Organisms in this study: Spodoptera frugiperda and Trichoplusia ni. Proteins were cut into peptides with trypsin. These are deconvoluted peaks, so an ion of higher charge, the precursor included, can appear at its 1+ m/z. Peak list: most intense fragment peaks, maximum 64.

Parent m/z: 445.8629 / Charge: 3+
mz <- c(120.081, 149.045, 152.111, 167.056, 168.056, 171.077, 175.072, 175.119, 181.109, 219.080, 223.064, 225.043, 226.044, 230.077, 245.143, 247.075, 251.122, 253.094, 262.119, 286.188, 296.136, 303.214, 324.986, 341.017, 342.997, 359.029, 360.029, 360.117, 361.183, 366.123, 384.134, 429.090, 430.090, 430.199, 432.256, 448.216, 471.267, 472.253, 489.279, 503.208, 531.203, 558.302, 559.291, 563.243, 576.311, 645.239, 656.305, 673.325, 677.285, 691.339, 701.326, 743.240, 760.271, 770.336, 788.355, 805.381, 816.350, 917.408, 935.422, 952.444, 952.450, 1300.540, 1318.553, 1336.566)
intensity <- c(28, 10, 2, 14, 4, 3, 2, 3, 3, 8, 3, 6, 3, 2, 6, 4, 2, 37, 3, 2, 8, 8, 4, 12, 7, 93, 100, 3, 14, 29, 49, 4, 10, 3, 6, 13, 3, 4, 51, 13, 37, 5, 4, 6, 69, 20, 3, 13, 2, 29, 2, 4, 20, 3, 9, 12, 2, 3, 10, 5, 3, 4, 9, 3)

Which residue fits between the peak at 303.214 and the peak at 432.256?
The gap is 129.042, which matches glutamate (E), residue mass 129.043.

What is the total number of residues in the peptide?
The peptide is 11 residues long.

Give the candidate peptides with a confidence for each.
HDMFNDSGERK (prob. 99%)

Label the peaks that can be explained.
imm. F 120.081, y(2)^2 152.111, DM-28 internal 219.080, ND internal 230.077, y(4)^2 245.143, DM internal 247.075, b(2) 253.094, FN internal 262.119, y(2)-17 286.188, y(2) 303.214, b(3)-18 366.123, b(3) 384.134, y(3) 432.256, y(4)-18 471.267, y(4)-17 472.253, y(4) 489.279, a(4) 503.208, b(4) 531.203, y(5)-18 558.302, y(5) 576.311, y(6)-18 673.325, y(6) 691.339, b(6)-17 743.240, b(6) 760.271, y(7)-17 788.355, y(7) 805.381, y(8)-17 935.422, y(8) 952.450